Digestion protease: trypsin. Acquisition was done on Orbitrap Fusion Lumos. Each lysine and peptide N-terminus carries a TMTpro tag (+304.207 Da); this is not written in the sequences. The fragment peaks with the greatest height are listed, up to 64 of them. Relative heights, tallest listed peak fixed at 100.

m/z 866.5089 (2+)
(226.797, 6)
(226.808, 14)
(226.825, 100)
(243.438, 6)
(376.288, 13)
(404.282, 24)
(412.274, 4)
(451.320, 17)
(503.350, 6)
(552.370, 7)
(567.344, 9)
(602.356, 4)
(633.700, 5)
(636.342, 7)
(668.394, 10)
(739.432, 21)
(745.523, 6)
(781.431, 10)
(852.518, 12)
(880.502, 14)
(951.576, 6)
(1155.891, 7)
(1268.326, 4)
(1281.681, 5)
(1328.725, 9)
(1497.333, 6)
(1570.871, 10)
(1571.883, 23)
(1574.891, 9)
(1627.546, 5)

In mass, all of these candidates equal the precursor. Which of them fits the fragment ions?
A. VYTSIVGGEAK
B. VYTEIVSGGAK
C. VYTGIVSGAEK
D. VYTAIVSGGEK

Answer D: VYTAIVSGGEK. The number of matched b and y ions is 6 for A, 6 for B, 6 for C and 11 for D.

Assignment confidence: 0.99
Interpreted peaks: y1 (451.320), y5 (781.431), y6 (880.502), y10 (1328.725), b1 (404.282), b2 (567.344), b3 (668.394), b4 (739.432), b5 (852.518), b6 (951.576), b10 (1281.681), a1 (376.288)